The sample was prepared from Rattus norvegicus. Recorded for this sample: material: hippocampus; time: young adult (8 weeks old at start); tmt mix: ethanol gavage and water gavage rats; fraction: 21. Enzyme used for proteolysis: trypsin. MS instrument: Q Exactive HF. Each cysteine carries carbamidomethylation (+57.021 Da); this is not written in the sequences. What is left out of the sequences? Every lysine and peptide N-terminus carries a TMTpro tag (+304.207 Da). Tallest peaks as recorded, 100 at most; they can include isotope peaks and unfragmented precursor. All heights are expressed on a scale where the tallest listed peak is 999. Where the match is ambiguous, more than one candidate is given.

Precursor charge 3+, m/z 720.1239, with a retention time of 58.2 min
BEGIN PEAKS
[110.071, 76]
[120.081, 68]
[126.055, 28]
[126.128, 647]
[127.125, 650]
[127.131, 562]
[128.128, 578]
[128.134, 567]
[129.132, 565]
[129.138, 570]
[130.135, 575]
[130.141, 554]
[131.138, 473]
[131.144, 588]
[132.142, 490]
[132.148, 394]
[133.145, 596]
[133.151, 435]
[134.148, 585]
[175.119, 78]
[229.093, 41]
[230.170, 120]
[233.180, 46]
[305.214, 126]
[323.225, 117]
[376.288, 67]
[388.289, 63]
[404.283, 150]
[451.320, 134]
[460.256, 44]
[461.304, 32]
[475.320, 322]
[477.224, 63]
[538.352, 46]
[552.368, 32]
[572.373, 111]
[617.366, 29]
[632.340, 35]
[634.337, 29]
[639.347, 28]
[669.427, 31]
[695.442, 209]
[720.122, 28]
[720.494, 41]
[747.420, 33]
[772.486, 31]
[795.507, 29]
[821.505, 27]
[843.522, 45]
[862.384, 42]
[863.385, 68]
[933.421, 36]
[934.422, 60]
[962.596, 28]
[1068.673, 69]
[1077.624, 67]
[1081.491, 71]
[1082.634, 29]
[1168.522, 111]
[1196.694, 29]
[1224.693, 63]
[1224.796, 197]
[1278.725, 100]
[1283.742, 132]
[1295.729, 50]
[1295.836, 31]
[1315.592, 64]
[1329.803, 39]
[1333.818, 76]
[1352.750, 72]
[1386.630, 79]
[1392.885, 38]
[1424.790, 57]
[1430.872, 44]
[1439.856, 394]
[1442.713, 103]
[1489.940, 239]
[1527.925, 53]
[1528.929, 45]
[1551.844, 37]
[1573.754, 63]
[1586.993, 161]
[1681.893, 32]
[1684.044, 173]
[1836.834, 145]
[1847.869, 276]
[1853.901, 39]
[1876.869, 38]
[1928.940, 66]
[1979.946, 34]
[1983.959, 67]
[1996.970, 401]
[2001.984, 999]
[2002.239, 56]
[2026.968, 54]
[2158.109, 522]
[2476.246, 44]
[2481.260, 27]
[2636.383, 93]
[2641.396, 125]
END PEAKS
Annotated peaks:
451.320,y1
695.442,y3
1224.796,y5
1295.836,y6
1392.885,y7
1489.940,y8
1586.993,y9
1684.044,y10
404.283,b1
475.320,b2
572.373,b3
669.427,b4
772.486,b10-NH3^2
376.288,a1
720.122,prec^3
460.256,internal PPPPA
795.507,internal PPAPK
120.081,imm(F)
305.214,tag ion
126.128,reporter ion
127.125,reporter ion
127.131,reporter ion
128.128,reporter ion
128.134,reporter ion
129.132,reporter ion
129.138,reporter ion
130.135,reporter ion
130.141,reporter ion
131.138,reporter ion
131.144,reporter ion
132.142,reporter ion
132.148,reporter ion
133.145,reporter ion
133.151,reporter ion
134.148,reporter ion
Assignment: VAPPPPAPKPFK
Certainty: confident, 99%
Modified residues: only the fixed ones; Chemical formula: C86[13C]21H171N17[15N]6O22; Calculated mass: 2157.3496 Da; Mass error: +0.1 ppm; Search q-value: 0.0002; Organism: Rattus norvegicus; Measured neutral mass: 2157.350 Da